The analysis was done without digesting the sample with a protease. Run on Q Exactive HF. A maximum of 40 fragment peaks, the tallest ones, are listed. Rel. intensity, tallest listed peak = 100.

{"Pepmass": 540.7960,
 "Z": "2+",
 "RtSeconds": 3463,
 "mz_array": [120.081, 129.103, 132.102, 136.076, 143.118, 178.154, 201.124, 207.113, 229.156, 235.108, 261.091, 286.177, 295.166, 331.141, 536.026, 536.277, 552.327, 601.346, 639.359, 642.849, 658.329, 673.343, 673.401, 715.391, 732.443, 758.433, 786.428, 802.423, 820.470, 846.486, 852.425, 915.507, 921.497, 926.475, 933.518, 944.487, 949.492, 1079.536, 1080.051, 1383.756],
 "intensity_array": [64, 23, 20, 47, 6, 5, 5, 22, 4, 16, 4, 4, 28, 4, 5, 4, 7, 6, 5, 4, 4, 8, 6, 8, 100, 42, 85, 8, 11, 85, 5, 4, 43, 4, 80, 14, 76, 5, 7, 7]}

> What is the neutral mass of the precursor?
1079.577 Da, which is the difference m/z − 1.00728 multiplied by 2.

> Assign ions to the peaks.
132.102 [y(1)] | 295.166 [y(2)] | 732.443 [y(6)] | 846.486 [y(7)] | 933.518 [y(8)] | 235.108 [b(2)] | 673.343 [b(6)] | 786.428 [b(7)] | 949.492 [b(8)] | 915.507 [y(8)-18] | 331.141 [b(3)-18] | 207.113 [a(2)] | 758.433 [a(7)] | 921.497 [a(8)] | 601.346 [internal PRALY] | 120.081 [F immonium] | 136.076 [Y immonium]

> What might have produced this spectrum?
1) FSNPRALYL (99%)

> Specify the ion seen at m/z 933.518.
At m/z 933.518 the ion is y(8), which denotes the last 8 residues (SNPRALYL), charge 1+.

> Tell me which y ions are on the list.
y1, y2, y6, y7 and y8.

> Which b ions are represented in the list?
b2, b6, b7 and b8.